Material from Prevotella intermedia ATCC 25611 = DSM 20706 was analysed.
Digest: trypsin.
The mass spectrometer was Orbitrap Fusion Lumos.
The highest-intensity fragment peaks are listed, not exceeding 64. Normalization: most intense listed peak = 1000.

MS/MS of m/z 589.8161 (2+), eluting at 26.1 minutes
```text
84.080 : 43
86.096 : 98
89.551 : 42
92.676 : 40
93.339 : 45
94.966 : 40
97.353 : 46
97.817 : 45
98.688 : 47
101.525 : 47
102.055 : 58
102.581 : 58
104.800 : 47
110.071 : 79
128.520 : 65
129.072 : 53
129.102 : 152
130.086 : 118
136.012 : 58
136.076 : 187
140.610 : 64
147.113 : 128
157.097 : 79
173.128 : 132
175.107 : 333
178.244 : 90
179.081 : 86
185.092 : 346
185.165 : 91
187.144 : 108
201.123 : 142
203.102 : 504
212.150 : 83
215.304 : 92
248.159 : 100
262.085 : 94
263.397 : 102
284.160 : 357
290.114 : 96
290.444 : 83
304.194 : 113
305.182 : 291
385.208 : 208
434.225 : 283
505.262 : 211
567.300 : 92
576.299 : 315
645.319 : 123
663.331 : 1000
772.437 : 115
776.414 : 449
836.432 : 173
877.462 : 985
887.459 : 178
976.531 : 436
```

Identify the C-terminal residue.
Lysine, i.e. K.

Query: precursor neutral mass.
From (m/z − 1.00728) × 2 we get 1177.618 Da.

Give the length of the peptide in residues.
The peptide has 12 residues.

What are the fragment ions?
y1 +K (147.113), y2 +T (248.159), y3 +G (305.182), y4 +E (434.225), y5 +A (505.262), y6 +A (576.299), y7 +S (663.331), y8 +L (776.414), y9 +T (877.462), y10 +V (976.531), b2 +TT (203.102), y1-H2O (129.102), y1-NH3 (130.086), y7-H2O (645.319), b2-H2O (185.092), b3-H2O (284.160), b4-H2O (385.208), a2 (175.107), internal-TV-CO (173.128), internal-TV (201.123), imm. K-NH3 (84.080), imm. L/I (86.096), imm. E (102.055)

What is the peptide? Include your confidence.
TTVTLSAAEGTK
ID confidence: high, 99%

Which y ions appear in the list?
y1, y2, y3, y4, y5, y6, y7, y8, y9 and y10.